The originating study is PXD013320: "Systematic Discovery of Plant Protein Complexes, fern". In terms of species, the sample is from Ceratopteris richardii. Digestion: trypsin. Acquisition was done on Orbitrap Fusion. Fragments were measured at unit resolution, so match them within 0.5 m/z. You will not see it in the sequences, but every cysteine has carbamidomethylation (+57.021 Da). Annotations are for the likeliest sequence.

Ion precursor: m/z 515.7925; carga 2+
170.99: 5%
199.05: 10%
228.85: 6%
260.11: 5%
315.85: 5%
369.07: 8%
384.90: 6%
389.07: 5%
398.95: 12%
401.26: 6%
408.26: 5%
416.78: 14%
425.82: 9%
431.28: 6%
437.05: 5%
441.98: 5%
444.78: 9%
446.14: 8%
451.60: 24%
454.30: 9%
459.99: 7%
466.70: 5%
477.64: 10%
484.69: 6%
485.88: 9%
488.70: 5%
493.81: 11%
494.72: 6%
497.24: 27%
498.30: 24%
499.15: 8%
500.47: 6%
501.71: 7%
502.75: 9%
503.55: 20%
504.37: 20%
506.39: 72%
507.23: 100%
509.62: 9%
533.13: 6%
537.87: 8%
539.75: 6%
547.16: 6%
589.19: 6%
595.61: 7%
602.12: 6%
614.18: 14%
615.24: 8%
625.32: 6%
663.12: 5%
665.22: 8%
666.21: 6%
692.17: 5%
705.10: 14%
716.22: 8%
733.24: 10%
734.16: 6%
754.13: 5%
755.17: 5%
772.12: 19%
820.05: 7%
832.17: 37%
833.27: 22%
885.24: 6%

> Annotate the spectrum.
[(170.99, "a2"), (199.05, "b2"), (369.07, "b4"), (416.78, "y8(2+)"), (446.14, "y4"), (506.39, "parent-H2O(2+)"), (533.13, "y5"), (716.22, "y7-NH3"), (733.24, "y7"), (734.16, "y7 M+1"), (832.17, "y8"), (833.27, "y8 M+1")]

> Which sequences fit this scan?
1. VVVAESVAEK (confidence 0.98)

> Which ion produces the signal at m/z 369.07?
m/z 369.07 is assigned as b4, that is, the first 4 residues (VVVA), charge 1+.

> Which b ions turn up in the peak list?
b2 and b4.

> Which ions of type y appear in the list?
y4, y5, y7 and y8.